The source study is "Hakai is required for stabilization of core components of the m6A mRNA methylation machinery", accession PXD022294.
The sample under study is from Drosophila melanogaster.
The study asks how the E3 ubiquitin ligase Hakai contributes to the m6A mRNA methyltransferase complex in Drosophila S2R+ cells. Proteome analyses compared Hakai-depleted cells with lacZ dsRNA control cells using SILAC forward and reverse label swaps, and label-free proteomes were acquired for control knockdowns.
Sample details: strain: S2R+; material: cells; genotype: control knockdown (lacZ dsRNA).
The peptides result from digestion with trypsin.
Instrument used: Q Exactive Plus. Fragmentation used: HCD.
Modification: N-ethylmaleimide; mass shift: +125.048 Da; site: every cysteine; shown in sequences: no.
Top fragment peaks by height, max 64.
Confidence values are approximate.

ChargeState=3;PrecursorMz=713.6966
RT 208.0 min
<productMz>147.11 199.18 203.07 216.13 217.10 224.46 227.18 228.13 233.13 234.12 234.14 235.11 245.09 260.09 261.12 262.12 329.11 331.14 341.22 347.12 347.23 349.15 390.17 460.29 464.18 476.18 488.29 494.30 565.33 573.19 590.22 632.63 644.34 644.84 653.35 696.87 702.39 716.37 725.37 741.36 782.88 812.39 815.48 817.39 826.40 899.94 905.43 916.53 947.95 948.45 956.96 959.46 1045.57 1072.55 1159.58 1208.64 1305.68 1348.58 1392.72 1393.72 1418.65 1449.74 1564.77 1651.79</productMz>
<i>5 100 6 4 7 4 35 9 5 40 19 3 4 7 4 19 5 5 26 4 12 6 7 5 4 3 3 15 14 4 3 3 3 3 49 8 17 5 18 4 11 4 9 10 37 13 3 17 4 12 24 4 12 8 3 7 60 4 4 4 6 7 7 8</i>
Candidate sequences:
* LINFSDGSPYETLHAFISK [very strong]
Molecular formula: C99H147N23O30
Monoisotopic mass: 2138.0684 Da
Share of listed intensity explained: 92%
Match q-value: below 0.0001
Protein: Dynein heavy chain, cytoplasmic (Dhc64C, P37276)
Organism: Drosophila melanogaster
Residues whose order the peaks leave open: none
Matched peaks: 147.11: y1 | 234.14: y2 | 347.23: y3 | 494.30: y4 | 565.33: y5 | 702.39: y6 | 815.48: y7 | 916.53: y8 | 1045.57: y9 | 1208.64: y10 | 1305.68: y11 | 653.35: y11(2+) | 1392.72: y12 | 696.87: y12(2+) | 1449.74: y13 | 725.37: y13(2+) | 1564.77: y14 | 782.88: y14(2+) | 1651.79: y15 | 826.40: y15(2+) | 899.94: y16(2+) | 956.96: y17(2+) | 227.18: b2 | 341.22: b3 | 488.29: b4 | 216.13: y2-H2O | 644.34: y11-H2O(2+) | 716.37: y13-H2O(2+) | 817.39: y15-H2O(2+) | 947.95: y17-H2O(2+) | 948.45: y17-NH3(2+) | 199.18: a2 | 460.29: a4 | 203.07: internal SD | 217.10: internal FS-H2O | 228.13: internal IN | 233.13: internal PY-CO | 234.12: internal NF-CO | 235.11: internal FS | 260.09: internal SDG | 261.12: internal PY | 262.12: internal NF | 331.14: internal NFS-H2O | 347.12: internal SDGS | 349.15: internal NFS | 390.17: internal PYE | 464.18: internal NFSD | 741.36: internal PYETLH | 644.84: y11-H2O(2+)+i | 1393.72: y12+i